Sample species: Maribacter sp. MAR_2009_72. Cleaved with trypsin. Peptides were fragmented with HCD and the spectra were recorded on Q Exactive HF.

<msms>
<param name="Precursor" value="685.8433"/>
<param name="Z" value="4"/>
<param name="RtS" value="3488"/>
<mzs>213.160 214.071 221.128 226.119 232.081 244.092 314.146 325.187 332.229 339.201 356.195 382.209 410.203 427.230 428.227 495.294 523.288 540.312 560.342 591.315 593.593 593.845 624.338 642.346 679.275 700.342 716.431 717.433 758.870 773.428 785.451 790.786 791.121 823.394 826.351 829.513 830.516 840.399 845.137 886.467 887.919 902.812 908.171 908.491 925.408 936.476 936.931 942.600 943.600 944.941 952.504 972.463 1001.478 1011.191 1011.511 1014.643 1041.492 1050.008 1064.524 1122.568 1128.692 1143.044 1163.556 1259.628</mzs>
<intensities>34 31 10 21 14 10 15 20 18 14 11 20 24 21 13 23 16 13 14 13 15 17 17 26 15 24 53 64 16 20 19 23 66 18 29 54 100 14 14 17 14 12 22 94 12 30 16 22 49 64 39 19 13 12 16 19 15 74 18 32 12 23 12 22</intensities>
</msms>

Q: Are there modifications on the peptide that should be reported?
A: No.

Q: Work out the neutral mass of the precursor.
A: The neutral mass is 2739.344 Da, from (m/z − 1.00728) × 4.

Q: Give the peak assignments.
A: 332.229 = y3 +GKK, 773.428 = y7, 1122.568 = y9 +WY, 1259.628 = y10 +H, 758.870 = y12++ +AW, 823.394 = y13++ +E, 887.919 = y14++ +E, 944.941 = y15++ +N, 1001.478 = y16++ +I, 1050.008 = y17++ +P, 700.342 = y17+++, 1143.044 = y19++ +GE, 213.160 = b2 +VL, 642.346 = b7, 1041.492 = b18++, 339.201 = b4-H2O, 495.294 = b6-H2O, 624.338 = b7-H2O, 325.187 = int PIN

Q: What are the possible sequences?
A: VLGSVGEPINEEAWHWYNNNVGKK, firm
Looks chimeric with: LGANAILGVSLAAAK, 2+, precursor 684.91. Ions: 356.195 = b4, 427.230 = b5, 540.312 = b6, 560.342 = y6, 716.431 = y8, 829.513 = y9, 942.600 = y10